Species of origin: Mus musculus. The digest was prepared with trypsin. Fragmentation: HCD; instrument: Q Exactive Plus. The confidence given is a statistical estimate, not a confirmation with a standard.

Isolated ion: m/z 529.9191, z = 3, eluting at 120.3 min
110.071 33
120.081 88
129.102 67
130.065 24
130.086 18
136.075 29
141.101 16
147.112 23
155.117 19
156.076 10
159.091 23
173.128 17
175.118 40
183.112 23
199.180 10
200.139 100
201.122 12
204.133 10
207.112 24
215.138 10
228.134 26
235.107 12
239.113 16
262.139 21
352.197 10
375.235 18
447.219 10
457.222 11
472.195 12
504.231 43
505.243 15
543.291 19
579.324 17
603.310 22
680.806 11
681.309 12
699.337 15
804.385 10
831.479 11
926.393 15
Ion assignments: 120.081 -> imm. F, 129.102 -> y1-H2O, 130.086 -> y1-NH3, 147.112 -> y1, 159.091 -> imm. W, 173.128 -> internal IS-CO, 183.112 -> internal IS-H2O, 200.139 -> a2, 201.122 -> internal IS, 207.112 -> internal SF-CO, 228.134 -> b2, 235.107 -> internal SF, 262.139 -> y2, 447.219 -> y4, 504.231 -> y9-H2O++, 603.310 -> y6, 680.806 -> y12++, 681.309 -> y12++ 13C, 926.393 -> y8
Peptide call: NISFTVWDVGGQDK and a sodium ion in place of a proton (+21.982 Da), position not fixed by the fragments (low)
Observed mass: 1586.735 Da